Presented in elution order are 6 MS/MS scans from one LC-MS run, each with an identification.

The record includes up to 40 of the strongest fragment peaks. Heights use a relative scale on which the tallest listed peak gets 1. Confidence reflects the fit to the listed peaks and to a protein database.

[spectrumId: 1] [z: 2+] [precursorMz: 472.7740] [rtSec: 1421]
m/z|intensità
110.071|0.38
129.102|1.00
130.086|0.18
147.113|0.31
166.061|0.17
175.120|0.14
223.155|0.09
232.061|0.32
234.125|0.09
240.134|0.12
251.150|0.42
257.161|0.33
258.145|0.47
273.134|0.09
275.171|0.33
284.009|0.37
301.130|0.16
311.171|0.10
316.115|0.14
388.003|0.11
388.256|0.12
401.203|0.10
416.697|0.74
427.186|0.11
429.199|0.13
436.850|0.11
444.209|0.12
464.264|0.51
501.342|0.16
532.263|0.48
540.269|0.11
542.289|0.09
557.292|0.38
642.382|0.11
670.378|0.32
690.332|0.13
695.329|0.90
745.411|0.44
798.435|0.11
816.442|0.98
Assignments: 147.11 (y1 +K), 275.17 (y2 +Q), 388.26 (y3 +I), 501.34 (y4 +L), 745.41 (y6 +ED), 816.44 (y7 +A), 444.21 (b4), 557.29 (b5 +L), 670.38 (b6 +I), 798.44 (b7 +Q), 129.10 (y1-H2O), 130.09 (y1-NH3), 257.16 (y2-H2O), 258.15 (y2-NH3), 311.17 (b3-H2O), 427.19 (b4-NH3), 540.27 (b5-NH3), 642.38 (a6), 464.26 (parent-NH3²⁺), 316.12 (internal-AED), 429.20 (internal-AEDL)
Proposed peptide: KAEDLIQK (prob. 99%)

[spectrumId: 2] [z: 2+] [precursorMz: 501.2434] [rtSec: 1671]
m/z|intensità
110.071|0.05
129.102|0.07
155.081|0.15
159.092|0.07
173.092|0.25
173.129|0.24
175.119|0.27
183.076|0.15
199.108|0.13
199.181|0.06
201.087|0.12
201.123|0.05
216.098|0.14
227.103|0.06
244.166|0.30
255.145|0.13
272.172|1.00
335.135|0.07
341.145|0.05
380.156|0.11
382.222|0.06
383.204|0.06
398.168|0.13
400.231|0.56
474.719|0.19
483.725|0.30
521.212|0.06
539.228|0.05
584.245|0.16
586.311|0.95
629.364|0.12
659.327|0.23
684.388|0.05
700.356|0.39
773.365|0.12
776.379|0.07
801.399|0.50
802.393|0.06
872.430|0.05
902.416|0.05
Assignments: 175.12 (y1 +R), 272.17 (y2 +P), 400.23 (y3 +Q), 586.31 (y4 +W), 700.36 (y5 +N), 801.40 (y6 +T), 872.43 (y7 +A), 201.09 (b2 +EA), 255.15 (y2-NH3), 382.22 (y3-H2O), 383.20 (y3-NH3), 183.08 (b2-H2O), 398.17 (b4-H2O), 584.25 (b5-H2O), 173.09 (a2), 216.10 (internal-TN), 159.09 (immonium W)
Proposed peptide: EATNWQPR (prob. 99%)

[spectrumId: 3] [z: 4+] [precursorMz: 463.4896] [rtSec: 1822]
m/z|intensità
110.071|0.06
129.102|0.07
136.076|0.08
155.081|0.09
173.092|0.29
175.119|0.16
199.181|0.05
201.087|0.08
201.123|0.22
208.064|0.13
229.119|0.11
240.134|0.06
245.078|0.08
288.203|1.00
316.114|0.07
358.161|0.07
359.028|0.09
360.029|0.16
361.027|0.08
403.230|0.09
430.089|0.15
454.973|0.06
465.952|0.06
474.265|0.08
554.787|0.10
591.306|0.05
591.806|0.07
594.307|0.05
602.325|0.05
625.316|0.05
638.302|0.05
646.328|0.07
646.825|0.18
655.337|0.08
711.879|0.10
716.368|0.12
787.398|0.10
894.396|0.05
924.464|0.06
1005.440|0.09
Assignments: 175.12 (y1 +R), 288.20 (y2 +I), 403.23 (y3 +D), 474.27 (y4 +A), 602.33 (y5 +Q), 716.37 (y6 +N), 787.40 (y7 +A), 924.46 (y8 +H), 591.31 (y10²⁺ +KE), 655.34 (y11²⁺ +Q), 711.88 (y12²⁺ +I), 201.09 (b2 +AE), 316.11 (b3 +D), 625.32 (b11²⁺), 646.33 (y11-H2O²⁺), 646.83 (y11-NH3²⁺), 173.09 (a2), 201.12 (internal-DL-CO), 229.12 (internal-DL), 245.08 (internal-ED), 358.16 (internal-EDL), 110.07 (immonium H), 591.81 (y10²⁺+i)
Proposed peptide: AEDLIQKEHANQADIR (prob. 99%)

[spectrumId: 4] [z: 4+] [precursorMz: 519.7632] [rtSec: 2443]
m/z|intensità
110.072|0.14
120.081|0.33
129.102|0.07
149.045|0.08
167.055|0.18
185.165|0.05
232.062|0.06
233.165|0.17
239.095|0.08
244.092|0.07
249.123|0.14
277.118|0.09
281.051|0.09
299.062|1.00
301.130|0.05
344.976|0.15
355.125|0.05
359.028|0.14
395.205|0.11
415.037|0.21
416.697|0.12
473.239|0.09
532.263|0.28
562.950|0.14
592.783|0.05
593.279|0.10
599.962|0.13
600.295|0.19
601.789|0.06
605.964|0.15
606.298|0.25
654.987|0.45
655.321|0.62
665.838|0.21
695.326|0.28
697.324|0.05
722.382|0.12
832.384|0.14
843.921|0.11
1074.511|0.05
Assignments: 395.21 (y3 +YGR), 532.26 (y4 +H), 695.33 (y5 +Y), 832.38 (y6 +H), 416.70 (y6²⁺), 473.24 (y7²⁺ +I), 1074.51 (y8 +E), 601.79 (y9²⁺ +Q), 665.84 (y10²⁺ +K), 722.38 (y11²⁺ +L), 843.92 (y13²⁺ +DQ), 562.95 (y13³⁺), 605.96 (y14³⁺ +E), 654.99 (y15³⁺ +F), 592.78 (y9-H2O²⁺), 593.28 (y9-NH3²⁺), 233.17 (a2), 244.09 (internal-DQ), 249.12 (internal-FE-CO), 277.12 (internal-FE), 301.13 (internal-HY), 110.07 (immonium H), 120.08 (immonium F), 606.30 (y14³⁺+i), 655.32 (y15³⁺+i)
Proposed peptide: IFEDQLKQEIHYHYGR (prob. 99%)

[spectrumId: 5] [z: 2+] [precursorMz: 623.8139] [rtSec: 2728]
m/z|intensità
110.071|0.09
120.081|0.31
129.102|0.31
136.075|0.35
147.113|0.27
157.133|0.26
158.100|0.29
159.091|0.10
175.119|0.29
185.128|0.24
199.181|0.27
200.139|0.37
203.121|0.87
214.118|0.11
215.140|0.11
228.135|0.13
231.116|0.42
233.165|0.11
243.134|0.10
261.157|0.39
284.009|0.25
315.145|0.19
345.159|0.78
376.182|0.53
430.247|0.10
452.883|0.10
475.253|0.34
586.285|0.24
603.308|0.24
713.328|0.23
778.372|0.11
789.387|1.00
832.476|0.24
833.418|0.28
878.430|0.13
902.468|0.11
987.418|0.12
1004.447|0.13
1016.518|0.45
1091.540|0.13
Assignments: 147.11 (y1 +K), 261.16 (y3 +GG), 376.18 (y4 +N[+0.9840]), 475.25 (y5 +V), 603.31 (y6 +Q), 789.39 (y7 +W), 902.47 (y8 +I), 1016.52 (y9 +N), 231.12 (b2 +MV), 345.16 (b3 +N), 129.10 (y1-H2O), 586.29 (y6-NH3), 203.12 (a2), 200.14 (internal-NI-CO), 214.12 (internal-VN), 228.14 (internal-NI), 315.15 (internal-WQ), 159.09 (immonium W)
Proposed peptide: MVNIWQVN[+0.9840]GGK (prob. 99%)

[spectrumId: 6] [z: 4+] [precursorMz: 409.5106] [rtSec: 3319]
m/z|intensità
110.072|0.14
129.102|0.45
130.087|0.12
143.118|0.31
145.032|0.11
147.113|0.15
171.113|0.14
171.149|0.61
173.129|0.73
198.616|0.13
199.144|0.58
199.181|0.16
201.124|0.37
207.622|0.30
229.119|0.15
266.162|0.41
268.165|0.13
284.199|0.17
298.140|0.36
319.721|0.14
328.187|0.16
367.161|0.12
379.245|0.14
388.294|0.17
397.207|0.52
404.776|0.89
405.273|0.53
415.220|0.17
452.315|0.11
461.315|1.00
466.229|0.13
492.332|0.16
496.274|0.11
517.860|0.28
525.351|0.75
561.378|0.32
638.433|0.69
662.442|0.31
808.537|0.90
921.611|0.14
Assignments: 147.11 (y1 +K), 388.29 (y3 +KL), 525.35 (y4 +H), 638.43 (y5 +I), 319.72 (y5²⁺), 808.54 (y7 +GL), 404.78 (y7²⁺), 921.61 (y8 +L), 461.32 (y8²⁺), 517.86 (y9²⁺ +L), 561.38 (y10²⁺ +S), 199.14 (b2 +VV), 328.19 (b3 +E), 415.22 (b4 +S), 129.10 (y1-H2O), 130.09 (y1-NH3), 397.21 (b4-H2O), 496.27 (b5-H2O), 171.15 (a2), 143.12 (internal-LG-CO), 171.11 (internal-LG), 173.13 (internal-SL-CO), 201.12 (internal-SL), 229.12 (internal-VE), 266.16 (internal-HK), 284.20 (internal-LLG), 379.25 (internal-IHK), 492.33 (internal-LIHK), 110.07 (immonium H)
Proposed peptide: VVESVSLLGLIHKLK (prob. 99%)

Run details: Species of origin: Homo sapiens. Digestion enzyme: trypsin. Ions fragmented via HCD.